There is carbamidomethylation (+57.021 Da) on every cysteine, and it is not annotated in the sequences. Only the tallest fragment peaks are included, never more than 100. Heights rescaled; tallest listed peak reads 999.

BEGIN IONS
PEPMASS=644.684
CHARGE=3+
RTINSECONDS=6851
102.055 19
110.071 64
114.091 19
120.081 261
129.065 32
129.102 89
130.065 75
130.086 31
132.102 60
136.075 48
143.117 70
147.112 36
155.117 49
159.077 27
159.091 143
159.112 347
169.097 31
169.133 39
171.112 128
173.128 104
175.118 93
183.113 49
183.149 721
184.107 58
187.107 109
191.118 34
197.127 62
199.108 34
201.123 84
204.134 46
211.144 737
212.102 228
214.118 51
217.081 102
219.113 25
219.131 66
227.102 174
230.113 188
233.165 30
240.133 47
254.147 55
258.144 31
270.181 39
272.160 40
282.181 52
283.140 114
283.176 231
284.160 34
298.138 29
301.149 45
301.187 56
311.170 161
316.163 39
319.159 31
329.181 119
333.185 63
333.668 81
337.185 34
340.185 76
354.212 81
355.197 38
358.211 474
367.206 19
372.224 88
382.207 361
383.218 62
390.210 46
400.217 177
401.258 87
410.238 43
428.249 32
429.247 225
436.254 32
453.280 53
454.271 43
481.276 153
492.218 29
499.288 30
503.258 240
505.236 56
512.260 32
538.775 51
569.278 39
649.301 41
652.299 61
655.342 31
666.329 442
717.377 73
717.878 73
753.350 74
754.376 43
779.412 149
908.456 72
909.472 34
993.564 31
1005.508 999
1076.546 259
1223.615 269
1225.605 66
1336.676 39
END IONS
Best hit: AGTVAVPLFAPELPGHAER
Chance of being right: 99%
Runners-up: none found
Chemical formula: C88H138N24O25
Explained intensity: 74%
Cleavages seen: 14 of 18
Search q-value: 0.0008
Neutral mass: 1931.030 Da
Fragment assignments:
y9 1005.508
int PL 211.144
int PL-CO 183.149
int PLF 358.211
y6 666.329
b5-H2O 382.207
y11 1223.615
F immonium 120.081
y10 1076.546
y9++ 503.258
b3-H2O 212.102
int PLFA 429.247
b3 230.113
b5 400.217
int PE 227.102
b4-H2O 311.170
b6-H2O 481.276
y7 779.412
int VA 171.112
b4 329.181
int TV-CO 173.128
y1 175.118
a5 372.224
int TV 201.123
y6++ 333.668
int PEL 340.185
y13++ M+1 717.878
y13++ 717.377
y8 908.456
int VA-CO 143.117
H immonium 110.071
int VP 197.127
a4 301.187
int TVA-H2O 254.147
y10++ 538.775
int TV-H2O 183.113
int GTV-H2O 240.133
y7++ 390.210
y6-NH3 649.301
int TVA 272.160
y5 569.278
int FAP 316.163
int VP-CO 169.133
int VAV 270.181
int PE-CO 199.108
int FA-CO 191.118
y4 512.260
b2 129.065
int AP 169.097
int GTV 258.144
int PLFAPE 655.342
b6 499.288
int PGHAE 492.218
int APE 298.138
int GT 159.077
int FA 219.113
E immonium 102.055

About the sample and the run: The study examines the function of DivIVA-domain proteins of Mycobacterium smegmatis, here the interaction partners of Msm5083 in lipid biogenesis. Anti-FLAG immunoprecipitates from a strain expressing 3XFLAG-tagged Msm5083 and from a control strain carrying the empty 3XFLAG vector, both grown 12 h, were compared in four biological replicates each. Experimental condition: organism: Mycobacterium smegmatis; material: cell lysate immunoprecipitate; treatment: anti-FLAG pull-down; time: 12 h growth. The enzyme used for digestion was trypsin. Mass spectrometer orbitrap, fragmentation HCD.